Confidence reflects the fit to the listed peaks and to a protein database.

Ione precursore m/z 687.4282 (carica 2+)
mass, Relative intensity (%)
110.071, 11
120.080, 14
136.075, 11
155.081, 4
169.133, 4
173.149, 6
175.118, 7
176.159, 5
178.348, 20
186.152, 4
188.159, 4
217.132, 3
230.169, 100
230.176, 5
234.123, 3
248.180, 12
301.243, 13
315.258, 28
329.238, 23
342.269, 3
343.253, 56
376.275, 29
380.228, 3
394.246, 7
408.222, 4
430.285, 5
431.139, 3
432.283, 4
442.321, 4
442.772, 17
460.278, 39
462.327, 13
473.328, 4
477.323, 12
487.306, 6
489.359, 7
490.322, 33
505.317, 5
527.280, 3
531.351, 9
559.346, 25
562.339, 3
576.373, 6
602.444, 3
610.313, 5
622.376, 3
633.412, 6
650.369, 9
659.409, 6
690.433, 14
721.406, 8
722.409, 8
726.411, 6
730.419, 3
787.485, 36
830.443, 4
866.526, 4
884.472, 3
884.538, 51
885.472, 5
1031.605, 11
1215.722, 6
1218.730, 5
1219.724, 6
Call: [TMT6plex]-LFPPGGVTK[TMT6plex]
Match probability: 99%
Close rivals: -
PTMs: a TMT 6/10/11-plex tag on the N-terminus and a TMT 6/10/11-plex tag on K9 | Elemental formula: C60[13C]8H110N12[15N]2O15 | Mass error: -4.8 ppm | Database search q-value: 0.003 | Protein: Uncharacterized protein C6orf132 (C6orf132, Q5T0Z8) | Position in protein: 249-257 | Protein's organism: Homo sapiens | Observed mass: 1372.842 Da | Order not shown by the fragments: G6-V7
Identified fragments: 120.080 is imm. F, 155.081 is internal PG, 230.169 is tag ion, 315.258 is a1, 343.253 is b1, 376.275 is y1, 394.246 is y6^2, 408.222 is internal PPGGV, 442.772 is y7^2, 462.327 is a2, 477.323 is y2, 490.322 is b2, 633.412 is y4, 690.433 is y5, 787.485 is y6, 866.526 is y7-18, 884.538 is y7, 1031.605 is y8

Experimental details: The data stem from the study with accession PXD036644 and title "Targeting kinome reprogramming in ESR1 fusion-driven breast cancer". Species in the dataset: Homo sapiens and Mus musculus. Sample conditions: material: patient-derived xenograft tumor; clinical group: ER-positive breast cancer; fraction: 04. Proteins were cut into peptides with trypsin. Recorded with HCD fragmentation (instrument: LTQ Orbitrap).